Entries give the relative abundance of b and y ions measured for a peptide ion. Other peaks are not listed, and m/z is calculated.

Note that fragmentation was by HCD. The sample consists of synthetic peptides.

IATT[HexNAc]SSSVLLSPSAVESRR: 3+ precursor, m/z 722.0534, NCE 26
(175.119, 4) "y1"
(185.128, 69) "b2"
(286.176, 22) "b3"
(418.252, 7) "y3"
(494.762, 13) "y9²⁺"
(551.304, 16) "y10²⁺"
(607.846, 38) "y11²⁺"
(657.380, 25) "y12²⁺"
(700.896, 42) "y13²⁺"
(744.412, 94) "y14²⁺"
(787.928, 100) "y15²⁺"
(939.992, 20) "y16²⁺"
(990.516, 42) "y17²⁺"

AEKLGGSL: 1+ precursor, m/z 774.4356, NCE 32
(132.102, 6) "y1"
(201.087, 16) "b2"
(329.182, 46) "b3"
(442.266, 82) "b4"
(446.261, 15) "y5"
(499.287, 25) "b5"
(556.309, 100) "b6"
(574.356, 54) "y6"
(643.341, 48) "b7"

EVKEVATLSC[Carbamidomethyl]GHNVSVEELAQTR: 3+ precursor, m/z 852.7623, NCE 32
(175.119, 14) "y1"
(357.213, 17) "b3"
(475.262, 15) "y4"
(486.256, 32) "b4"
(588.346, 19) "y5"
(713.343, 14) "b13²⁺"
(717.389, 12) "y6"
(720.365, 12) "y13²⁺"
(800.381, 17) "y14²⁺"
(843.897, 46) "y15²⁺"
(846.432, 38) "y7"
(900.439, 13) "y16²⁺"
(945.500, 25) "y8"
(950.963, 24) "y17²⁺"
(986.481, 61) "y18²⁺"
(1032.532, 100) "y9"
(1036.016, 21) "y19²⁺"
(1100.537, 20) "y20²⁺"
(1131.600, 45) "y10"
(1245.643, 39) "y11"

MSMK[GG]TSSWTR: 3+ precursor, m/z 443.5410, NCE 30
(175.119, 19) "y1"
(219.080, 28) "b2"
(231.627, 2) "y3²⁺"
(275.143, 3) "y4²⁺"
(276.167, 39) "y2"
(296.633, 3) "b4²⁺"
(318.659, 2) "y5²⁺"
(350.120, 1) "b3"
(462.246, 64) "y3"
(490.251, 25) "y7²⁺"
(549.278, 86) "y4"
(555.772, 14) "y8²⁺"
(592.258, 3) "b4"
(599.288, 7) "y9²⁺"
(636.310, 93) "y5"
(737.358, 100) "y6"
(979.496, 19) "y7"

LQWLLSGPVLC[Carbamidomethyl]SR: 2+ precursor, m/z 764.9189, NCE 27
(242.150, 48) "b2"
(262.151, 4) "y2"
(422.182, 8) "y3"
(428.229, 40) "b3"
(535.266, 6) "y4"
(541.313, 27) "b4"
(644.348, 11) "y11²⁺"
(654.397, 12) "b5"
(708.377, 1) "y12²⁺"
(731.387, 28) "y6"
(741.429, 6) "b6"
(788.408, 57) "y7"
(798.451, 2) "b7"
(875.440, 100) "y8"
(988.524, 71) "y9"
(994.572, 1) "b9"
(1101.609, 28) "y10"
(1287.688, 37) "y11"

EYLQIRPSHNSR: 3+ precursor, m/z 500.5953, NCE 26
(175.119, 2) "y1"
(257.130, 1) "y4²⁺"
(262.151, 1) "y2"
(293.113, 10) "b2"
(349.172, 3) "y6²⁺"
(376.194, 5) "y3"
(427.223, 32) "y7²⁺"
(483.765, 69) "y8²⁺"
(513.253, 2) "y4"
(547.794, 100) "y9²⁺"
(600.285, 2) "y5"
(604.336, 94) "y10²⁺"
(685.868, 8) "y11²⁺"
(697.338, 12) "y6"

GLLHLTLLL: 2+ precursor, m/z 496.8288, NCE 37
(132.102, 100) "y1"
(171.113, 4) "b2"
(245.186, 33) "y2"
(284.197, 8) "b3"
(318.197, 3) "b6²⁺"
(421.256, 57) "b4"
(534.340, 51) "b5"
(635.388, 99) "b6"
(748.472, 59) "b7"
(861.556, 5) "b8"

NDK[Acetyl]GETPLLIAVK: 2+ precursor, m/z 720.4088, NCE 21
(147.113, 8) "y1"
(230.077, 7) "b2"
(246.181, 7) "y2"
(317.218, 45) "y3"
(400.183, 72) "b3"
(430.302, 13) "y4"
(457.204, 12) "b4"
(543.386, 5) "y5"
(562.303, 3) "b10²⁺"
(586.247, 18) "b5"
(597.822, 4) "b11²⁺"
(605.874, 70) "y11²⁺"
(647.356, 2) "b12²⁺"
(663.387, 16) "y12²⁺"
(687.294, 15) "b6"
(753.523, 43) "y7"
(854.571, 40) "y8"
(897.431, 2) "b8"
(983.614, 18) "y9"
(1010.515, 6) "b9"
(1040.635, 100) "y10"
(1123.599, 18) "b10"
(1194.636, 4) "b11"
(1210.741, 9) "y11"
(1293.705, 5) "b12"

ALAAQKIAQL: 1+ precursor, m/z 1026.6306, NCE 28
(185.128, 3) "b2"
(256.166, 9) "b3"
(327.203, 13) "b4"
(455.261, 25) "b5"
(572.377, 21) "y5"
(583.356, 32) "b6"
(696.440, 100) "b7"
(700.435, 8) "y6"
(767.477, 66) "b8"
(771.472, 6) "y7"
(842.509, 6) "y8"
(895.536, 46) "b9"

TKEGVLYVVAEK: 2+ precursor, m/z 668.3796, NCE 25
(147.113, 6) "y1"
(230.150, 54) "b2"
(276.155, 5) "y2"
(347.193, 13) "y3"
(359.193, 23) "b3"
(416.214, 2) "b4"
(446.261, 9) "y4"
(515.282, 16) "b5"
(545.329, 6) "y5"
(617.856, 17) "y11²⁺"
(628.366, 8) "b6"
(708.393, 15) "y6"
(791.430, 7) "b7"
(821.477, 36) "y7"
(890.498, 6) "b8"
(920.545, 7) "y8"
(977.567, 49) "y9"
(989.567, 7) "b9"
(1060.604, 3) "b10"
(1106.609, 100) "y10"
(1189.646, 3) "b11"

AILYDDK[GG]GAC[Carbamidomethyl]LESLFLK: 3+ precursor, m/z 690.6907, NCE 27
(147.113, 7) "y1"
(185.128, 46) "b2"
(260.197, 8) "y2"
(298.213, 17) "b3"
(407.265, 10) "y3"
(425.258, 2) "y7²⁺"
(461.276, 2) "b4"
(505.273, 5) "y8²⁺"
(520.349, 2) "y4"
(607.381, 14) "y5"
(690.371, 37) "y11²⁺"
(732.345, 2) "b12²⁺"
(736.424, 21) "y6"
(747.885, 13) "y12²⁺"
(805.398, 32) "y13²⁺"
(849.508, 19) "y7"
(886.930, 76) "y14²⁺"
(933.468, 2) "b7"
(943.472, 100) "y15²⁺"
(1009.539, 19) "y8"
(1061.526, 3) "b9"
(1080.576, 8) "y9"
(1137.597, 24) "y10"
(1221.557, 2) "b10"
(1379.735, 2) "y11"

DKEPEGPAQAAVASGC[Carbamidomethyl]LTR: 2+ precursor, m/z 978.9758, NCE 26
(764.372, 12) "y7"
(792.894, 100) "y16²⁺"
(857.415, 12) "y17²⁺"
(921.462, 25) "y18²⁺"

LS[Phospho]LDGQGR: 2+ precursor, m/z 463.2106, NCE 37
(175.119, 11) "y1"
(232.140, 7) "y2"
(281.090, 2) "b2"
(360.199, 3) "y3"
(417.220, 100) "y4"
(532.247, 46) "y5"
(645.331, 14) "y6"
(812.330, 1) "y7"

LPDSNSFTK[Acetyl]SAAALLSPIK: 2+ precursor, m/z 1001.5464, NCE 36
(147.113, 31) "y1"
(211.144, 30) "b2"
(260.197, 12) "y2"
(326.171, 15) "b3"
(357.250, 100) "y3"
(413.203, 4) "b4"
(444.282, 69) "y4"
(527.246, 4) "b5"
(557.366, 20) "y5"
(595.788, 5) "b11²⁺"
(614.278, 5) "b6"
(631.307, 4) "b12²⁺"
(670.450, 17) "y6"
(741.487, 22) "y7"
(812.524, 18) "y8"
(862.394, 3) "b8"
(883.561, 16) "y9"
(945.004, 4) "y18²⁺"
(970.593, 38) "y10"
(1140.699, 27) "y11"
(1241.746, 33) "y12"
(1388.815, 17) "y13"
(1475.847, 12) "y14"
(1676.922, 3) "y16"
(1791.949, 4) "y17"